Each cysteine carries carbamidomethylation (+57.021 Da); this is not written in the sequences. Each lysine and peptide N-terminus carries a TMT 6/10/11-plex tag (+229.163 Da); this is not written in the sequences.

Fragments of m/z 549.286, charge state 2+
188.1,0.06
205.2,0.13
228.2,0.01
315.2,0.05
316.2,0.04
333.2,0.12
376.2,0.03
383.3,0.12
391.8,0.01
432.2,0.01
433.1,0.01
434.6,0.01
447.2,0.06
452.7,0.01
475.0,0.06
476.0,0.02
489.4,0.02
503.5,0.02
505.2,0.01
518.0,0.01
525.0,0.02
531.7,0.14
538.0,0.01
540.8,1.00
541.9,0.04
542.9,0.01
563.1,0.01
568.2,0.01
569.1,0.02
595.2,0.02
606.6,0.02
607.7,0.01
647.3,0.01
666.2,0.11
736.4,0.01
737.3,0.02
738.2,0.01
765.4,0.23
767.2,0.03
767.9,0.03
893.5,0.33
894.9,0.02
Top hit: YAMAVQW, probability 95%
Chemical formula: C49[13C]4H77N10[15N]O12S
Bonds covered: 4 of 6
Protein: Nuclear pore complex protein Nup85 (PAPYR_4953, A0ABQ8UMD2)
Cleavage: one end was not made by the enzyme
Assignments:
* 205.2 = y1
* 333.2 = y2
* 595.2 = b3
* 666.2 = b4
* 765.4 = b5
* 893.5 = b6
* 188.1 = y1-NH3
* 315.2 = y2-H2O
* 540.8 = parent-H2O++

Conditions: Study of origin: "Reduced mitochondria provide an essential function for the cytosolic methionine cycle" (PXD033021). Sample organism: Paratrimastix pyriformis. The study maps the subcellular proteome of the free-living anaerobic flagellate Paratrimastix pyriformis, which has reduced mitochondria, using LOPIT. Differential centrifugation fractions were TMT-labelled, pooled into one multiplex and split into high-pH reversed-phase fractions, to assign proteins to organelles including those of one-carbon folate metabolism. Recorded for this sample: material: cells; tmt channels: differential centrifugation subcellular fractions (LOPIT). Proteins were subjected to digestion with trypsin. Recorded with CID fragmentation (instrument: Orbitrap Fusion). The fragment scans are low resolution (about ±0.5 m/z).